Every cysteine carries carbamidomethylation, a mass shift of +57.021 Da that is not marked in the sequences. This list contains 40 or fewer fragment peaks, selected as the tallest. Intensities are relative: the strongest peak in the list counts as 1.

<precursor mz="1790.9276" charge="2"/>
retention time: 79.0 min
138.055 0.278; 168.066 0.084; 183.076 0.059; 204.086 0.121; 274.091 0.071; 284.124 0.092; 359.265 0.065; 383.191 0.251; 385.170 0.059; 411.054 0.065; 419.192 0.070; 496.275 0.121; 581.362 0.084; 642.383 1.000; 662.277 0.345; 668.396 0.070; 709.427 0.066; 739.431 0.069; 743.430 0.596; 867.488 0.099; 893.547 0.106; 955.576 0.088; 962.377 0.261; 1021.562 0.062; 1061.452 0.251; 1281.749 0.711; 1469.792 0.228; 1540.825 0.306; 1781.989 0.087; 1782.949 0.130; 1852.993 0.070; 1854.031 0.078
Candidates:
  (+42.01)-ASFANEDGQVSPGSLLLAGAIAGMPAASLVTPADVIK	tentative, 40%
Precursor neutral mass: 3579.841 Da
What each peak is: [(642.383, "y6"), (1281.749, "y13"), (743.430, "y7"), (662.277, "b6"), (1540.825, "y16"), (962.377, "b9"), (383.191, "int(PADV)"), (1061.452, "b10"), (1469.792, "y15"), (496.275, "int(PADVI)"), (284.124, "int(PAD)"), (955.576, "y9"), (1781.989, "y19"), (581.362, "int(PGSLLL)"), (1852.993, "y20"), (419.192, "b4"), (359.265, "y3"), (385.170, "int(TPAD)"), (183.076, "b2-18")]

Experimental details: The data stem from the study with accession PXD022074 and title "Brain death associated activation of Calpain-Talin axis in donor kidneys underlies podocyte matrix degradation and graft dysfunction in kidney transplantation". The sample was taken from Homo sapiens. The sample: run type: fraction series; material: kidney cortex biopsy, pooled; fraction: gel slice 11. The proteins were cleaved with trypsin. Instrument for these spectra: Q Exactive HF.